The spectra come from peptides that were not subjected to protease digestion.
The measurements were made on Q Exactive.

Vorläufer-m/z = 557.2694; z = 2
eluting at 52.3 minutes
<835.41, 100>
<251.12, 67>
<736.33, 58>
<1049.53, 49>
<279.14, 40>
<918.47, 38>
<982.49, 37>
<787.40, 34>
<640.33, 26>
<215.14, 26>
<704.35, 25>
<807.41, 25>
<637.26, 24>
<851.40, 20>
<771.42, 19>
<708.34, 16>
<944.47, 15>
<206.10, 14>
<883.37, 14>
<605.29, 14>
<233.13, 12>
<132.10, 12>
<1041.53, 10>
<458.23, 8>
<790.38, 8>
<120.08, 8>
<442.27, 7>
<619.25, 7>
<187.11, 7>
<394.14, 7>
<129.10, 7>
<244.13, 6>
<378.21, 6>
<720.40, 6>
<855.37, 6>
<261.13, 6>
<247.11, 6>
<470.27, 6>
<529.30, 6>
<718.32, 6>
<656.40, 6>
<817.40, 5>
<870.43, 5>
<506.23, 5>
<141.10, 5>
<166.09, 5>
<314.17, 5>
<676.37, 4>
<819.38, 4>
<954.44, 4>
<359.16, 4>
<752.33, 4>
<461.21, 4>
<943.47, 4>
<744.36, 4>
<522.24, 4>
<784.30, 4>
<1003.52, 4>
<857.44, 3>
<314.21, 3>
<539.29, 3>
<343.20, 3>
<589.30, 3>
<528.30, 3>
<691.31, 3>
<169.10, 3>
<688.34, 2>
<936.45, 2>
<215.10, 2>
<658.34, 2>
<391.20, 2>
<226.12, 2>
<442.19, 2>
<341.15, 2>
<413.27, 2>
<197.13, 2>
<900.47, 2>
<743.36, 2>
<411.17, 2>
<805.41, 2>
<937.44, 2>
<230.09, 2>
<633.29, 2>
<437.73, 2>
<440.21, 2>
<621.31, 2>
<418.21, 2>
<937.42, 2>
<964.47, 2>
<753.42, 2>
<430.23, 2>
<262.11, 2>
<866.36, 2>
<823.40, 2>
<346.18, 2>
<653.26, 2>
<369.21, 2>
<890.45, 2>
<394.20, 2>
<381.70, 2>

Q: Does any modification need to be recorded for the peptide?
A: Yes, this peptide carries oxidation on M8.

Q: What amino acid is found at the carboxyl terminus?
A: Leucine or isoleucine, written L/I.

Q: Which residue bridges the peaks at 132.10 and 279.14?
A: The residue mass of methionine (M) with oxidation is 147.04, which matches the gap of 147.04.

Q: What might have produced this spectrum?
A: MFDKDVVM(ox)L
Confidence in the match: 99%

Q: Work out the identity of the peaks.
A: y1 = 132.10; y2-64 = 215.14; a2 = 251.12; y2-18 = 261.13; y2 = 279.14; internal-DVV = 314.17; y3-64 = 314.21; internal-KDV = 343.20; internal-VVM(ox) = 346.18; internal-DKD = 359.16; y3 = 378.21; internal-FDK = 391.20; b3 = 394.14; y4-64 = 413.27; b7^2+ = 418.21; internal-KDVV = 442.27; internal-DKDV = 458.23; internal-DVVM(ox) = 461.21; internal-FDKD = 506.23; b4 = 522.24; y5-64 = 528.30; b5-18 = 619.25; b5 = 637.26; y6-64 = 656.40; a6 = 708.34; b6-18 = 718.32; y6 = 720.40; b6 = 736.33; y7-64 = 771.42; a7 = 807.41; b7-18 = 817.40; b7 = 835.41; y8-18 = 964.47; y8 = 982.49